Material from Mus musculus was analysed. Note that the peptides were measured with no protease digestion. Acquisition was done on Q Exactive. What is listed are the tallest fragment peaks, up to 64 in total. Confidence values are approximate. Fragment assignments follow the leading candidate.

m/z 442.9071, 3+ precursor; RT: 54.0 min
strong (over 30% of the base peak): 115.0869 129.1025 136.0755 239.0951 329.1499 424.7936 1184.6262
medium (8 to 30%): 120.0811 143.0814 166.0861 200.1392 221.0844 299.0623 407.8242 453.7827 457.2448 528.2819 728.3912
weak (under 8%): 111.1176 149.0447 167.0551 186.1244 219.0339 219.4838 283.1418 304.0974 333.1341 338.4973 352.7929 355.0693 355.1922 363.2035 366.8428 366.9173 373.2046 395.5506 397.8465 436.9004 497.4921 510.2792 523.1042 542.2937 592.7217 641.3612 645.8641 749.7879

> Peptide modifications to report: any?
No, none to report.

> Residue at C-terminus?
Phenylalanine (F)

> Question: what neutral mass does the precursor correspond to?
1325.699 Da. Working: subtract the proton mass 1.00728 from the m/z, then multiply by 3.

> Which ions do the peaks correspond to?
166.0861 y1 +F
329.1499 y2 +Y
457.2448 y3 +K
528.2819 y4 +A
641.3612 y5 +L
542.2937 y9++
1184.6262 y10 +T
395.5506 y10+++
143.0814 b2 +AA
283.1418 b4-H2O
115.0869 a2
436.9004 prec-H2O+++
186.1244 int. GK
200.1392 int. AK
363.2035 int. AKY
120.0811 imm. F
136.0755 imm. Y

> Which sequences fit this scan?
  AATGKQELAKYF - 99%